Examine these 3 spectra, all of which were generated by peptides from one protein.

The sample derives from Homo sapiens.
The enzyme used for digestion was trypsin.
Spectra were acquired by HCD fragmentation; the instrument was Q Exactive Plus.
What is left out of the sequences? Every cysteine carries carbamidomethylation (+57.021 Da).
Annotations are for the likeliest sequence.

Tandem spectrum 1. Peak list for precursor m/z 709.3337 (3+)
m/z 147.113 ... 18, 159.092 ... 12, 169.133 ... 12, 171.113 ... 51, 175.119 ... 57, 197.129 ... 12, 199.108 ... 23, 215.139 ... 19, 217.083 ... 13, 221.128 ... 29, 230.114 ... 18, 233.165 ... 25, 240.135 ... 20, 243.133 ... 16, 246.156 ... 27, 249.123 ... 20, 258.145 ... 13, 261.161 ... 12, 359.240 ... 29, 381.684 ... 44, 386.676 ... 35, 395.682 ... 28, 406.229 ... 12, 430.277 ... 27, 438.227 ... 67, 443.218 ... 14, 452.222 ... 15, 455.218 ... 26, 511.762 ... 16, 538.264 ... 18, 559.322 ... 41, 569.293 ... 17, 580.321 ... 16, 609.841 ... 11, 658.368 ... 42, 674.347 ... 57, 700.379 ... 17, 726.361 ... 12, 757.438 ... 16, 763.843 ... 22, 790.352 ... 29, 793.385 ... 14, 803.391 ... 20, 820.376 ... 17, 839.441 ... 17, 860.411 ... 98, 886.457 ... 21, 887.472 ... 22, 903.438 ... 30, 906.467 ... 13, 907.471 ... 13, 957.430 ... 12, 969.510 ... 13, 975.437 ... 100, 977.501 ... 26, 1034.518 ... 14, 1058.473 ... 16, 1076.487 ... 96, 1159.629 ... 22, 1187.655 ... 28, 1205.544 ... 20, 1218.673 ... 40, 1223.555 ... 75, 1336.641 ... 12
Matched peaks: y1 175.119, y2 246.156, y3 359.240, y4 430.277, y5 559.322, y6 674.347, y7 803.391, y8 860.411, y9 975.437, y10 1076.487, y11 1223.555, y12 1336.641, b6 790.352, b6(2+) 395.682, b7 903.438, b7(2+) 452.222, y9-H2O 957.430, y10-H2O 1058.473, y11-H2O 1205.544, b6-CH4SO 726.361, b6-H2O(2+) 386.676, b7-CH4SO 839.441, b7-H2O(2+) 443.218, internal TD 217.083, internal TF-CO 221.128, internal FI-CO 233.165, internal KE-H2O 240.135, internal TF 249.123, internal KE 258.145, internal FI 261.161
Match: HKEM(ox)TFIFTDGEDEALAR (0.99)

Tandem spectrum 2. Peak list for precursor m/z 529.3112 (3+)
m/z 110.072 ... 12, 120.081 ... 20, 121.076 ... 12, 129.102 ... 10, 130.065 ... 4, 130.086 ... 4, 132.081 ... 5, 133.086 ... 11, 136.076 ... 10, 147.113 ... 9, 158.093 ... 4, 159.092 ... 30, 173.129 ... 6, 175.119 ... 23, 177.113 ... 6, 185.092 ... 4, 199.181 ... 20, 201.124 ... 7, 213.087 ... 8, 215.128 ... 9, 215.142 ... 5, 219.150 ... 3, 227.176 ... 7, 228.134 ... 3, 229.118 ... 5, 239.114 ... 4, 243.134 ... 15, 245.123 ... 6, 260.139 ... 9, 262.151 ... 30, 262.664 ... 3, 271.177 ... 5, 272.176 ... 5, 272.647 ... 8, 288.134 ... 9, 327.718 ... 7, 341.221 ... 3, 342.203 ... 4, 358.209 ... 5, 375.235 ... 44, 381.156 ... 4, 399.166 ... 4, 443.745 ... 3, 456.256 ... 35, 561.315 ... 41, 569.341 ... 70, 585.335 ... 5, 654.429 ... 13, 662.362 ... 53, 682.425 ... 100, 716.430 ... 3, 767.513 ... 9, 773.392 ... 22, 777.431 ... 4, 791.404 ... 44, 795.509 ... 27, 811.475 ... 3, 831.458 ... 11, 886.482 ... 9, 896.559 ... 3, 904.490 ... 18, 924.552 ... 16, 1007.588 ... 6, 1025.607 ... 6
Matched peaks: y1 175.119, y2 262.151, y3 375.235, y4 561.315, y5 662.362, y6 791.404, y7 904.490, b4 456.256, b5 569.341, b6 682.425, b7 795.509, b8 924.552, b9 1025.607, y1-NH3 158.093, y2-NH3 245.123, y3-NH3 358.209, y4-NH3(2+) 272.647, y6-H2O 773.392, y7-H2O 886.482, y7-H2O(2+) 443.745, b9-H2O 1007.588, a6 654.429, a7 767.513, a8 896.559, internal IS-CO 173.129, internal LL-CO 199.181, internal IS 201.124, internal LL 227.176, internal LD 229.118, internal LE 243.134, internal TW-CO 260.139, internal TW 288.134, internal LDL 342.203, imm(W) 159.092
Match: ARLDLLLETWISR (0.99)

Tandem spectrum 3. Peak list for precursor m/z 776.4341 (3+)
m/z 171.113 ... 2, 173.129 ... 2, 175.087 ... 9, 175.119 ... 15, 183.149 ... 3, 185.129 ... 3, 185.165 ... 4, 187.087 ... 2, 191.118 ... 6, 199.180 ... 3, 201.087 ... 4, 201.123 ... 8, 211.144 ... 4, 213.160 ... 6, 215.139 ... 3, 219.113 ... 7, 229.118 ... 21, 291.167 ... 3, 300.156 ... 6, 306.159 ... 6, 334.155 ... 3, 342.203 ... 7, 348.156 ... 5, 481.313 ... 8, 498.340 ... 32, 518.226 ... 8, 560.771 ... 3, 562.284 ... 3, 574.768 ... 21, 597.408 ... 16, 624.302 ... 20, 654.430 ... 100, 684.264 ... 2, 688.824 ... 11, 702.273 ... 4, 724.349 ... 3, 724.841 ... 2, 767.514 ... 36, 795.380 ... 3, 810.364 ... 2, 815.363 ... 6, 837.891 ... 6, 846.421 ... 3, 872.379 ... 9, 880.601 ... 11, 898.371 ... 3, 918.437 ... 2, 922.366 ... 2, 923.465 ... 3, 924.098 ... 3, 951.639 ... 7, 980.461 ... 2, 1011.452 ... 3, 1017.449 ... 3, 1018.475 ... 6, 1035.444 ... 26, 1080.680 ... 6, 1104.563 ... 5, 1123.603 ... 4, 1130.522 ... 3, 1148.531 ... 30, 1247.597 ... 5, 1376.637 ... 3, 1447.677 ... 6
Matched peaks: y1 175.119, y4 498.340, y5 597.408, y6 654.430, y7 767.514, y8 880.601, y9 951.639, y10 1080.680, b2 211.144, b6 702.273, b7 815.363, b8 872.379, b9 1035.444, b10 1148.531, b11 1247.597, b12 1376.637, b13 1447.677, y4-NH3 481.313, b6-H2O 684.264, b10-H2O 1130.522, a2 183.149, internal IG 171.113, internal AL 185.129, internal IV-CO 185.165, internal EA 201.087, internal VE-CO 201.123, internal IV 213.160, internal TI 215.139, internal VE 229.118, internal VEA 300.156, internal IVE 342.203
Match: LPDDCTIGYIVEALLGVPLIR (0.95)

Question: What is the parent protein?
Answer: Beta-1,3-N-acetylglucosaminyltransferase lunatic fringe (LFNG, Q8NES3).

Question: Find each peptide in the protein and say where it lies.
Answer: ARLDLLLETWISR (128-140), HKEMTFIFTDGEDEALAR (141-158), LPDDCTIGYIVEALLGVPLIR (287-307).

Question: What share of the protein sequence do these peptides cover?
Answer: The peptides include 52 of the 379 residues of the protein (14%).